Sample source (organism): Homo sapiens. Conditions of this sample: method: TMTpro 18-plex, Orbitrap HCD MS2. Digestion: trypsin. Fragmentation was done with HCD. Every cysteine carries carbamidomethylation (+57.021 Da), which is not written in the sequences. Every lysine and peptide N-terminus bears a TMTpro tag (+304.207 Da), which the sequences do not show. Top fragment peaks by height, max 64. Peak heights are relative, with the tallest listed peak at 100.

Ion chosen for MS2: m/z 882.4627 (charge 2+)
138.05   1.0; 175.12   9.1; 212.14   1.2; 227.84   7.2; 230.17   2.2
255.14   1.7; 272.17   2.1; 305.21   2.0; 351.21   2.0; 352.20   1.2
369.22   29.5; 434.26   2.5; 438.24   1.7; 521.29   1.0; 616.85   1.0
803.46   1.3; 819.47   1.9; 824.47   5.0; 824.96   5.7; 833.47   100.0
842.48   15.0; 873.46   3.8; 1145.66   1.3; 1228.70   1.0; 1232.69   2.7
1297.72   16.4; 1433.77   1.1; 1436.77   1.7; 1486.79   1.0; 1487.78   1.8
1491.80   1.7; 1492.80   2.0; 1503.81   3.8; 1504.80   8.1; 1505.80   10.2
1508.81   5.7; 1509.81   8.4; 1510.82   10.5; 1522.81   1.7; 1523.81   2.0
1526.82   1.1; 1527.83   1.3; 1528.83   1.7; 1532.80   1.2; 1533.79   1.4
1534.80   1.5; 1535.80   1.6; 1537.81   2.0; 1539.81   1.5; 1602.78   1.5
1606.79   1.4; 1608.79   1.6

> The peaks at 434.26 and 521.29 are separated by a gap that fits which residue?
It works out to 87.03, which fits serine (S) (residue mass 87.03).

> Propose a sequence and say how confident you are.
ESTSSKS[+79.9663]PPR
Conf.: firm

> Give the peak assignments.
175.12	y1
255.14	y2-17
272.17	y2
305.21	tag ion
351.21	y3-18
352.20	y3-17
369.22	y3
434.26	b1
438.24	y4-98
521.29	b2
616.85	y9-98(2+)
833.47	p-98(2+)
873.46	p-18(2+)
1145.66	y8-98
1228.70	b6
1232.69	y9-98
1297.72	b7-98

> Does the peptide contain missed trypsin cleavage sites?
Uncut after K6; total 1.

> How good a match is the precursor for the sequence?
Against the calculated m/z of 882.4629, the error is -0.2 ppm.